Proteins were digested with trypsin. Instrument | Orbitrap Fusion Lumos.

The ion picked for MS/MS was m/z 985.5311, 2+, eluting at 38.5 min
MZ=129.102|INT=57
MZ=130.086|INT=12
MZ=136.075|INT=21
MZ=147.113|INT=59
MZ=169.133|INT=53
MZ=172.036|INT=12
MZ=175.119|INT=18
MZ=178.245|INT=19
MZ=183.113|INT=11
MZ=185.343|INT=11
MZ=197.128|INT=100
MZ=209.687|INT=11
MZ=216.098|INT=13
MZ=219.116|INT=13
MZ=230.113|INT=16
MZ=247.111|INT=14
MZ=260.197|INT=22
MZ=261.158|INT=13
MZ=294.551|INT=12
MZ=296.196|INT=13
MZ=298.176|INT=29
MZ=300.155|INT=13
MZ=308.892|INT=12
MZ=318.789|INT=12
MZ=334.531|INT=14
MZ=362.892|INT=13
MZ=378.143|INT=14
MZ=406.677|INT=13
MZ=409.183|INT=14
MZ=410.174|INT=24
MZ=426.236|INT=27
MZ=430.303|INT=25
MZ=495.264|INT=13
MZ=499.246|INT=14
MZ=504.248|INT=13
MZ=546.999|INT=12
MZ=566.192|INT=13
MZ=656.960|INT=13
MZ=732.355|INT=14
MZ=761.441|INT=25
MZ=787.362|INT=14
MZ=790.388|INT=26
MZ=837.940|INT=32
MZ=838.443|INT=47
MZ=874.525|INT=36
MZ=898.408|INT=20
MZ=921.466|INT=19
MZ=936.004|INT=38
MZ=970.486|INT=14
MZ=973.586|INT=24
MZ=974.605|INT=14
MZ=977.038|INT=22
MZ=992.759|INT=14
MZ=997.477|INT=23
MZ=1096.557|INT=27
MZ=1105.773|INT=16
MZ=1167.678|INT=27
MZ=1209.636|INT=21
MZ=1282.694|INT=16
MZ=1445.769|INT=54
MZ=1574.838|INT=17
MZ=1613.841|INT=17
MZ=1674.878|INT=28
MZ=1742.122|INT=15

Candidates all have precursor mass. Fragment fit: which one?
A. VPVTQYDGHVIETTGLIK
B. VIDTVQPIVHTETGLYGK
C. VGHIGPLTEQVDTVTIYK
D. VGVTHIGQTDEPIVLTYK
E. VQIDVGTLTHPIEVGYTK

Answer A: VPVTQYDGHVIETTGLIK.

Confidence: very strong, 99%
Peaks accounted for: 129.102: y(1)-H2O; 130.086: y(1)-NH3; 136.075: imm(Y); 147.113: y(1); 169.133: a(2); 197.128: b(2); 230.113: int(TQ); 260.197: y(2); 296.196: b(3); 298.176: int(PVT); 409.183: int(DGHV); 426.236: int(PVTQ); 430.303: y(4); 499.246: b(9)²⁺; 761.441: y(7); 790.388: b(15)-H2O²⁺; 837.940: y(15)²⁺; 838.443: y(15)²⁺+i; 874.525: y(8); 936.004: y(17)²⁺; 973.586: y(9); 977.038: prec-NH3²⁺; 997.477: b(9); 1096.557: b(10); 1167.678: y(11); 1209.636: b(11); 1282.694: y(12); 1445.769: y(13); 1674.878: y(15)